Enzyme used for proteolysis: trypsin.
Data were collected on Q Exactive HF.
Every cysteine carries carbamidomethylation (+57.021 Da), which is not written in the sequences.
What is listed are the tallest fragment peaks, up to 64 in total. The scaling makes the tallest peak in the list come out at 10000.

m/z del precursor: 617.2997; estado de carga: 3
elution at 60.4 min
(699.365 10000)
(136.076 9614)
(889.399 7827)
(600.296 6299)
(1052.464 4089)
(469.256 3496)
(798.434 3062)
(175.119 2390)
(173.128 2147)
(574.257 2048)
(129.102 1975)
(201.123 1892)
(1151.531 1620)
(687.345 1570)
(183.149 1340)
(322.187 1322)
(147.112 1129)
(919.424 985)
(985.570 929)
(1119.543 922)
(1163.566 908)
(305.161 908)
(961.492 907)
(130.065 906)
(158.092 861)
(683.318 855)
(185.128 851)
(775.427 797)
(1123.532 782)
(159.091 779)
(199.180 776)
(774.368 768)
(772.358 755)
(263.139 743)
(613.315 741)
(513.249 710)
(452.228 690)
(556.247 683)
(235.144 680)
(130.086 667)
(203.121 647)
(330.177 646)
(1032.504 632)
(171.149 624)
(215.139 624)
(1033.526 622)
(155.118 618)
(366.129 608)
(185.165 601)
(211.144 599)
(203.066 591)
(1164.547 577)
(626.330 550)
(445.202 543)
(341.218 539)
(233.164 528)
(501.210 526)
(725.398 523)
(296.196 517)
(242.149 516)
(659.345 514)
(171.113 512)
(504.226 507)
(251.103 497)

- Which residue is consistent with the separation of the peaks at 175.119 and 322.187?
  Difference 147.068, in line with phenylalanine (F) (residue mass 147.068).

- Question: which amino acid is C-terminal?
  Arginine, written R.

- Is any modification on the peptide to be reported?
  No, nothing to report.

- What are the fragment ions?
  y1 +R: 175.119
y2 +F: 322.187
y3 +F: 469.256
y4 +M: 600.296
y5 +V: 699.365
y6 +V: 798.434
y7 +Y: 961.492
y9 +SD: 1163.566
b5: 574.257
b6 +I: 687.345
b7 +S: 774.368
b8 +D: 889.399
b8^2: 445.202
b9 +Y: 1052.464
b10 +V: 1151.531
y1-NH3: 158.092
y2-NH3: 305.161
y3-NH3: 452.228
b5-H2O: 556.247
a6: 659.345
a10: 1123.532
int(SI-CO): 173.128
int(SI): 201.123
int(SD): 203.066
int(YV-CO): 235.144
int(YV): 263.139
int(SDY): 366.129
Imm-Y: 136.076

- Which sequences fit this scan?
  SRDQSISDYVVMFFR (very strong)

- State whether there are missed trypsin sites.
  1, on the C-terminal side of R2.

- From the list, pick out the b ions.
  b5, b6, b7, b8, b9 and b10.